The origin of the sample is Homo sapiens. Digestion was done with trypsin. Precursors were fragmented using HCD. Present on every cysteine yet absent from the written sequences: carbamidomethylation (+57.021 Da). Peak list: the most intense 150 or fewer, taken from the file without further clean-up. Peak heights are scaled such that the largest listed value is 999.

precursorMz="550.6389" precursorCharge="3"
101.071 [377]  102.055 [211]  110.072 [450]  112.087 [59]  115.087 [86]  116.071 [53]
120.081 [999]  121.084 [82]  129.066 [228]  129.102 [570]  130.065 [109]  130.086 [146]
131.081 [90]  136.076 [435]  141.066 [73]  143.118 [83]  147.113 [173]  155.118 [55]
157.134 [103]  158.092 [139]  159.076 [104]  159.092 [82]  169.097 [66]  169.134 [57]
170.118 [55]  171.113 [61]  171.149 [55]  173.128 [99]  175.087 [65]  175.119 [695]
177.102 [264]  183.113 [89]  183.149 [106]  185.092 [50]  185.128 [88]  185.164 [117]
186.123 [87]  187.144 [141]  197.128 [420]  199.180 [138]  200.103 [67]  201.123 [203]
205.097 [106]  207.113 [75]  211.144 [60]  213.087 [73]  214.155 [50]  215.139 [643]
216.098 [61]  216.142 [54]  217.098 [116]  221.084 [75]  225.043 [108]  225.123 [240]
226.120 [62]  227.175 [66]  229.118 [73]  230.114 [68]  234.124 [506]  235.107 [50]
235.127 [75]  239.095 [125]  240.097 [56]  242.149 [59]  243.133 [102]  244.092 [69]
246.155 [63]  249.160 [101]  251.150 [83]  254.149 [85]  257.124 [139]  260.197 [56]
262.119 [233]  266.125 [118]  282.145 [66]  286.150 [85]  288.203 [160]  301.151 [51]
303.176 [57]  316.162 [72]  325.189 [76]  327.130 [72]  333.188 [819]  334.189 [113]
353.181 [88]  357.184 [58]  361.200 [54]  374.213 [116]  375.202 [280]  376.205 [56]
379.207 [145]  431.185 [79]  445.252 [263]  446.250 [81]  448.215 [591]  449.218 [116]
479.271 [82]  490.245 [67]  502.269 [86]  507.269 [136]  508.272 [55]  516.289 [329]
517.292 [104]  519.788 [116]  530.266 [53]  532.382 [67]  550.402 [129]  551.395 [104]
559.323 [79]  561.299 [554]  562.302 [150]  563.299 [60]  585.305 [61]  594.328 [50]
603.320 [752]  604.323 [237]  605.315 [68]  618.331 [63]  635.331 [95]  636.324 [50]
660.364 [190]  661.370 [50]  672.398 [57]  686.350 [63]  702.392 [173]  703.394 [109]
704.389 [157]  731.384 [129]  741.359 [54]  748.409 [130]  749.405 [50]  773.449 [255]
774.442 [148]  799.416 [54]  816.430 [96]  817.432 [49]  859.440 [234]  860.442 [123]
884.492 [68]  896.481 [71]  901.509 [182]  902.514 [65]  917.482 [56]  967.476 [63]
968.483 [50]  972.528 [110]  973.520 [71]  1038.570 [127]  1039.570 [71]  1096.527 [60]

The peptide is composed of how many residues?
The peptide has 15 residues.

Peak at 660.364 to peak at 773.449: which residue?
The residue mass of leucine or isoleucine (L/I) is 113.084, which matches the gap of 113.085.

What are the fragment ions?
175.12 [y1]; 246.16 [y2]; 333.19 [y3]; 448.22 [y4]; 561.30 [y5]; 660.36 [y6]; 773.45 [y7]; 901.51 [y8]; 1038.57 [y9]; 519.79 [y9^2+]; 704.39 [y13^2+]; 243.13 [b2]; 375.20 [b7^2+]; 158.09 [y1-NH3]; 316.16 [y3-NH3]; 431.19 [y4-NH3]; 216.10 [y4-NH3^2+]; 884.49 [y8-NH3]; 225.12 [b2-H2O]; 282.15 [b3-H2O]; 353.18 [b4-H2O]; 594.33 [b6-H2O]; 731.38 [b7-H2O]; 859.44 [b8-H2O]; 972.53 [b9-H2O]; 973.52 [b9-NH3]; 102.06 [a1]; 215.14 [a2]; 242.15 [internal-LGA]; 257.12 [internal-GAQ]; 379.21 [internal-QLH]; 507.27 [internal-QLHQ]; 101.07 [imm. Q]; 110.07 [imm. H]; 112.09 [imm. R-NH3]; 216.14 [a2 M+1]; 334.19 [y3 M+1]; 449.22 [y4 M+1]; 508.27 [internal-QLHQ M+1]; 562.30 [y5 M+1]; 661.37 [y6 M+1]; 860.44 [b8-H2O M+1]; 902.51 [y8 M+1]; 1039.57 [y9 M+1]

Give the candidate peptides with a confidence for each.
ELGAQLHQLVLN[Deamidated]SAR
Probability: 99%
Other contenders: -

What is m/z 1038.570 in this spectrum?
For m/z 1038.570, the assignment is y9: the last 9 residues (HQLVLNSAR), charge 1+.